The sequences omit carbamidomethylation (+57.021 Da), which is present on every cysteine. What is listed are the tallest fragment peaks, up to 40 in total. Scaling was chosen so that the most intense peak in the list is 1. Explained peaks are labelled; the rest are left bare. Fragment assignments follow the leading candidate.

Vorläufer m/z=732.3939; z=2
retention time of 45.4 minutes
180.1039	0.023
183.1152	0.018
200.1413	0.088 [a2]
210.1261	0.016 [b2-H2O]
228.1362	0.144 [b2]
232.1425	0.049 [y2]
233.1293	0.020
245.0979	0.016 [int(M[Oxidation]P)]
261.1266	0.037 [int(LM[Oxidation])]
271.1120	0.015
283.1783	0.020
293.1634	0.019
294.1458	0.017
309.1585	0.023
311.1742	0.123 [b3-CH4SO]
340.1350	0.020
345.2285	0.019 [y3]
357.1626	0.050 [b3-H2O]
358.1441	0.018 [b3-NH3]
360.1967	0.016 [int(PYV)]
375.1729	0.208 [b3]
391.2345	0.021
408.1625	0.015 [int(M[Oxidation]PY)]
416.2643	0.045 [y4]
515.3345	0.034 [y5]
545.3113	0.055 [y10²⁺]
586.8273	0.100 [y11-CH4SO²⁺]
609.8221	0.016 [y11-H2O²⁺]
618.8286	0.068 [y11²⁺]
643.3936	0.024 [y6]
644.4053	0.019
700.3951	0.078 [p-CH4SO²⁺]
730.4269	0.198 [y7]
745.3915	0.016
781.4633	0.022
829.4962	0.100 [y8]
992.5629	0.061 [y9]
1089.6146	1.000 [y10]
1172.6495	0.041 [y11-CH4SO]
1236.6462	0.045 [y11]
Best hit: NLM[Oxidation]PYVSQVAIGR, probability 0.99
Formula: C64H106N18O19S
Monoisotopic mass: 1462.7602 Da
Precursor error: +8.9 ppm
Share of listed intensity explained: 91%
Bonds covered: 10 of 12
Protein match: UDP-glucose 4-epimerase (GALE, Q14376)
Taxon: Homo sapiens

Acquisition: Source organism: Homo sapiens. These are HCD spectra.